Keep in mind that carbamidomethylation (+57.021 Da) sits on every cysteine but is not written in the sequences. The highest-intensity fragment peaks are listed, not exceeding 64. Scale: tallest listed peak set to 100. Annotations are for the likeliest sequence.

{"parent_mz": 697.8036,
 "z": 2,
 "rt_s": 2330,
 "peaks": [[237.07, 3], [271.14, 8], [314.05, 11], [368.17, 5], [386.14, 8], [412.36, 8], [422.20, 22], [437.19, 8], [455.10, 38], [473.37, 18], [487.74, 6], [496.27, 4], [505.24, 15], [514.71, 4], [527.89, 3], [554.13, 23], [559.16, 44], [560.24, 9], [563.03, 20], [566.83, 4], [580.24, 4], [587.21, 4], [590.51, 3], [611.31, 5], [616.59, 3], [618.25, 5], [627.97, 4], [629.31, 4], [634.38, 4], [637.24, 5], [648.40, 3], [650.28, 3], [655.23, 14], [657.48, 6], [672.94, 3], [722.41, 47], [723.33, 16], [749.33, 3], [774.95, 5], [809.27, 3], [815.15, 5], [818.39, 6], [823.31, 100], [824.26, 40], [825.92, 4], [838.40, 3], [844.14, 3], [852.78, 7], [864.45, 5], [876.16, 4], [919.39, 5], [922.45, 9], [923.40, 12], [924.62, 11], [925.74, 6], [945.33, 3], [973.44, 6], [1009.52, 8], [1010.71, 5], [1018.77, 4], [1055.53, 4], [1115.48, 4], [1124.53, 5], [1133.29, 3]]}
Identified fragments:
- 422.20: y3 +CSR
- 559.16: y4 +H
- 722.41: y5 +Y
- 823.31: y6 +T
- 922.45: y7 +V
- 1009.52: y8 +S
- 505.24: y8(2+)
- 1124.53: y9 +D
- 563.03: y9(2+)
- 271.14: b2 +(fo)-LE
- 386.14: b3 +D
- 473.37: b4 +S
- 973.44: b8
- 368.17: b3-18
- 455.10: b4-18
- 655.23: b6-18
- 818.39: b7-18
- 1115.48: b9-18
- 554.13: b5-18 or y9-18(2+)
- 560.24: y4 13C
- 723.33: y5 13C
- 824.26: y6 13C
- 1010.71: y8 13C
Peptide: (fo)-LEDSVTYHCSR
Confidence: 90%
Also possible: none found
Modifications: formylation on the N-terminus | Calculated mass: 1393.5932 Da | Explained intensity: 70% | Cleavages seen: 7 of 10 | Protein: Complement factor B (CFB, P00751) | Protein positions: 183-193 | Protein's organism: Homo sapiens | Precursor neutral mass: 1393.593 Da | Order taken from the database: L1-E2, C9-R11

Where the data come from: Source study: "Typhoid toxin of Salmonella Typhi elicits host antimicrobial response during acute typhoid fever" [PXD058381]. The material is from Homo sapiens. Sample conditions: material: blood plasma, immunodepleted of 14 abundant proteins. The protein sample was treated with trypsin for digestion. Precursors were fragmented using CID; instrument: LTQ Orbitrap Elite. Fragment masses are of low resolution, good to about 0.5 m/z.